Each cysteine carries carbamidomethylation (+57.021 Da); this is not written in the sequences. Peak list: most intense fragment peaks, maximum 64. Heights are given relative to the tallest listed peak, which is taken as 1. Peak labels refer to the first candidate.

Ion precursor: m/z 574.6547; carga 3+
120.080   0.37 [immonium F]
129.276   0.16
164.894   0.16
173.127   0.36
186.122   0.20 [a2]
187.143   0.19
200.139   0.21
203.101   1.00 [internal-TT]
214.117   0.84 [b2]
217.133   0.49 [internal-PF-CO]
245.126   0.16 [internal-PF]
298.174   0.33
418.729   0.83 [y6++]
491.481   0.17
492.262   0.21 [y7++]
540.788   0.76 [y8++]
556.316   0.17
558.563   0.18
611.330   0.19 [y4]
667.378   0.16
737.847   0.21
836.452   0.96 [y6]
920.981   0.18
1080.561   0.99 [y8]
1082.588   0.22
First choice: VNLTTIPFPQWHIR
ID confidence: fairly confident, 90%
Elemental formula: C82H124N22O19 | Monoisotopic mass: 1720.9413 Da | Error: +0.6 ppm | Intensity explained: 72% | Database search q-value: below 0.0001 | Protein: PRotein arginine MethylTransferase (prmt-9, O02325) | Residues: 131-144 | Observed mass: 1720.942 Da

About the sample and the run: Taxon: Caenorhabditis elegans. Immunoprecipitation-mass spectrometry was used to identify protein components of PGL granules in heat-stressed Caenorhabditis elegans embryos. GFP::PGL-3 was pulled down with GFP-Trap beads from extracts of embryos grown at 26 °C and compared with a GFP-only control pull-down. The sample: material: embryos; treatment: heat stress (26 °C); extract: GFP-Trap immunoprecipitation. The sample was digested using trypsin. MS2 spectra: HCD, acquired on Orbitrap Exploris 480.